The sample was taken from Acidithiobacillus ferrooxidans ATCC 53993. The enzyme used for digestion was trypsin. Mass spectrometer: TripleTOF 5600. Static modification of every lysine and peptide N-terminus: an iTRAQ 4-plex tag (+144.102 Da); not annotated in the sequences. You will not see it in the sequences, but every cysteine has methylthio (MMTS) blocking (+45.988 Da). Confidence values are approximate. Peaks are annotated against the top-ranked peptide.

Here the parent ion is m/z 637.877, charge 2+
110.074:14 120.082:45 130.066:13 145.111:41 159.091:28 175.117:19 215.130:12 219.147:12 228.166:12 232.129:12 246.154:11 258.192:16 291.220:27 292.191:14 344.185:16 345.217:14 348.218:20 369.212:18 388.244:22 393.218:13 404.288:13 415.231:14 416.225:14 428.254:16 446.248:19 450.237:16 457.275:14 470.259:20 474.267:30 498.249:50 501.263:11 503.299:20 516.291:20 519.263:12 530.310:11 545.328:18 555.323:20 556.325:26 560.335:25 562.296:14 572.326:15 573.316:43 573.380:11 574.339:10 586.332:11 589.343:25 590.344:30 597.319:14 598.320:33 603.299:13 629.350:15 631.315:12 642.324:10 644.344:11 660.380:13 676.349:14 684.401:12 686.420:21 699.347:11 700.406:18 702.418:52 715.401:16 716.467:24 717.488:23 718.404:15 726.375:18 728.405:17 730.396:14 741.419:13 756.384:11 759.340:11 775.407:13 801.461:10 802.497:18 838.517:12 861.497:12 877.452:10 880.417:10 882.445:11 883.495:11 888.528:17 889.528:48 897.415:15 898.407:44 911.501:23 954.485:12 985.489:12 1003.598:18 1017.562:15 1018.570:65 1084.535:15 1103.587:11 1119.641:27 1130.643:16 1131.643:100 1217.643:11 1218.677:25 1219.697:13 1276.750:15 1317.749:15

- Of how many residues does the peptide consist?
  Number of residues: 10.

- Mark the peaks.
  - 120.082: immonium F
- 175.117: y1
- 246.154: y2
- 258.192: b1
- 393.218: y3
- 474.267: b3
- 555.323: b4-H2O
- 572.326: y5-NH3
- 589.343: y5
- 686.420: b5
- 702.418: y6
- 888.528: y8
- 1017.562: y9

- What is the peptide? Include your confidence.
  LESVLPVFAR (almost certain)

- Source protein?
  Agmatine deiminase family protein (DN052_14935, A0A2W1JZV1), residues 32 to 41.

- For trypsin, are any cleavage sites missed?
  Missed sites: 0.

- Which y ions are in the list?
  y1, y2, y3, y5, y6, y8 and y9.

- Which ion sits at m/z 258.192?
  You are looking at b1 at m/z 258.192, which corresponds to the first residue (L), charge 1+.